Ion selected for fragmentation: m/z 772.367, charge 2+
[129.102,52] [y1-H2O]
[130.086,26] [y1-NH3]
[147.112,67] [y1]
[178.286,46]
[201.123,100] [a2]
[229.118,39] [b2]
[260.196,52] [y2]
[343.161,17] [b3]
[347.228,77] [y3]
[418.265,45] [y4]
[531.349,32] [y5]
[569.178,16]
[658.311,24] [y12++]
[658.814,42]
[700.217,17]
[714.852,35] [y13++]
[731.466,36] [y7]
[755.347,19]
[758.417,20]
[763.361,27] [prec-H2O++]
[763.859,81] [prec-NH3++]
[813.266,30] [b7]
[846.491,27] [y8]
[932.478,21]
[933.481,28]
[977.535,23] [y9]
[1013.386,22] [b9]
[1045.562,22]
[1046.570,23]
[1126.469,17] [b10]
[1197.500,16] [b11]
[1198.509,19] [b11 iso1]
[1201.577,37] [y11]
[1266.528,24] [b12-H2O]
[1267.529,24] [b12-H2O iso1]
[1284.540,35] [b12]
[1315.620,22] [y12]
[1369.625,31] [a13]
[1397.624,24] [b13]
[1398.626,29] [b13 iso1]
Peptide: DLNSDMDSILASLK + a sodium ion in place of a proton (+21.982 Da) (site open)
Estimated confidence: very likely
Source protein: Trifunctional enzyme subunit alpha, mitochondrial (HADHA, P40939)
Location: 647-660
Protein's organism: Homo sapiens

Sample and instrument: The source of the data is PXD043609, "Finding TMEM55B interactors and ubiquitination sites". The sample analysed here came from Homo sapiens. Conditions of this sample: strain: U2OS; material: cells; genotype: overexpression of TMEM55B-GFP; extract: GFP immunoprecipitation, gel bands. The digest was prepared with trypsin. Run on Orbitrap Fusion Lumos, fragmented with HCD.